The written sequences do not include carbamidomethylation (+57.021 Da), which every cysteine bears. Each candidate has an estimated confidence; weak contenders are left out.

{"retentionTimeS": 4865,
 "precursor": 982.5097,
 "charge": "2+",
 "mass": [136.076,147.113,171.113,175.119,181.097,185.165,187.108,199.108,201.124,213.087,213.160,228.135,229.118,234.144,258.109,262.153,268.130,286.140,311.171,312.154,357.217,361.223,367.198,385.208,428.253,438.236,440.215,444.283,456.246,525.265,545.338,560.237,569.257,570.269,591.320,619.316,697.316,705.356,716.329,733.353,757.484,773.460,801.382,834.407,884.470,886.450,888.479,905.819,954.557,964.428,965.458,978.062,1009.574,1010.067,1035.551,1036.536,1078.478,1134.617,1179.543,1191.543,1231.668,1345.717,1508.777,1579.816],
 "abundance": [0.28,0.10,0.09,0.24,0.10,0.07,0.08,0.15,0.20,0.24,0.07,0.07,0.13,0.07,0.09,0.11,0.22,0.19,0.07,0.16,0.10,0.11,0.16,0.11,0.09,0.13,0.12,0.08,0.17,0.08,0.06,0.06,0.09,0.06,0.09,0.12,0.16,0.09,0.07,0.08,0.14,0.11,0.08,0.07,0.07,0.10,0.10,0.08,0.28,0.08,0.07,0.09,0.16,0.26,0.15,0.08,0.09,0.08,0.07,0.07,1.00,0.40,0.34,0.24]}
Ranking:
#1 PTSVAYNPVFDEVAISVR [almost certain, 99%]
Monoisotopic mass: 1963.0051 Da | Precursor mass error: -0.1 ppm | Share of listed intensity explained: 61% | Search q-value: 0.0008 | Protein's organism: Ectocarpus siliculosus | Measured neutral mass: 1963.005 Da | Peptide ends: one end was not made by the enzyme
Peak annotations: 1231.668 y11; 1345.717 y12; 1508.777 y13; 136.076 immonium Y; 1579.816 y14; 175.119 y1; 268.130 b3-H2O; 201.124 internal IS; 286.140 b3; 456.246 b5; 367.198 b4-H2O; 199.108 b2; 1035.551 y9; 229.118 internal EV; 438.236 b5-H2O; 619.316 b6; 773.460 y7; 385.208 b4; 361.223 y3; 357.217 a4; 888.479 y8; 181.097 b2-H2O; 171.113 a2; 705.356 a7; 428.253 a5; 1134.617 y10; 733.353 b7; 187.108 internal SV; 311.171 internal NPV; 716.329 b7-NH3; 545.338 y5

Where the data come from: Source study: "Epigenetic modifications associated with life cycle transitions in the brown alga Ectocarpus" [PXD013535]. The sample under study is from Ectocarpus siliculosus. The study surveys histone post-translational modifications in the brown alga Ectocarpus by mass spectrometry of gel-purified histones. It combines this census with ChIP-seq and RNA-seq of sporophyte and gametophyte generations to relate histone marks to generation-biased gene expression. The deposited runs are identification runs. Sample details: strain: Ec32; material: histones from isolated nuclei; extract: acid-extracted histones, SDS-PAGE gel band, protease digest. Proteins were cut into peptides with trypsin. Recorded with HCD fragmentation (instrument: Q Exactive HF-X).